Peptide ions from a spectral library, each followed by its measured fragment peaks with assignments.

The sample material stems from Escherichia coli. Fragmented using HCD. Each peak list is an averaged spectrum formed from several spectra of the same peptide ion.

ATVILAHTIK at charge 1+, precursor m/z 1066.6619
86.0970 7 immonium L/I
97.3645 19
110.0716 57 immonium H
221.1030 8 int(HT-H2O)
239.1132 41 int(HT)
254.1499 42
272.1601 35 b3
385.2454 43 b4
480.2931 43 y4-H2O
498.3022 100 y4
551.3491 24 b6-H2O
569.3480 53
678.4294 36 a7
682.4227 28 y6
706.4230 49 b7
789.4576 47 b8-H2O
807.4737 68 b8
902.5425 41 b9-H2O
920.5460 15 b9
1048.6530 54 prec-H2O
Confidence: firm

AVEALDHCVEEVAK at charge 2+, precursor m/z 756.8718
90.0948 37
92.5635 10
101.0710 10
102.0551 22 immonium E
110.0713 49 immonium H
120.0808 20
129.0657 8
129.1021 63 y1-H2O
130.0861 36 y1-NH3
136.0755 23
137.1162 30
143.1177 100 a2
147.1125 42 y1
155.0812 11
157.1333 20 int(AL-CO)
169.0968 9
169.1332 9
171.1125 74 b2
173.0917 9 int(EA-CO)
175.1185 13
183.1125 7
185.1277 35 int(AL)
197.1282 11
200.1025 12
200.1391 17 y2-H2O
201.0866 12 int(EA)
201.1230 15 y2-NH3
216.0974 12
217.0814 7
218.1495 39 y2
228.1337 8
241.0745 9 int(HC)
242.1486 10
244.0924 7
253.0926 12 int(DH)
311.1705 13
316.1494 10
317.2175 8 y3
329.1809 14
356.1015 13 int(DHC)
371.1917 14 b4
455.1697 8 int(DHCV)
455.2593 16
540.2227 7
575.3025 6 y5
584.2123 9
598.2279 11
674.3701 6 y6
713.2544 16
736.3612 10 b7
777.3783 12 y7
812.3209 7
826.3369 8
839.3692 14 b8
898.3765 7
900.4369 26
914.4365 11 y8
938.4357 8 b9
1013.5192 16
1026.4144 9
1029.4615 9 y9
1067.4794 14 b10
1128.5470 17
1196.5204 16 b11
Confidence: firm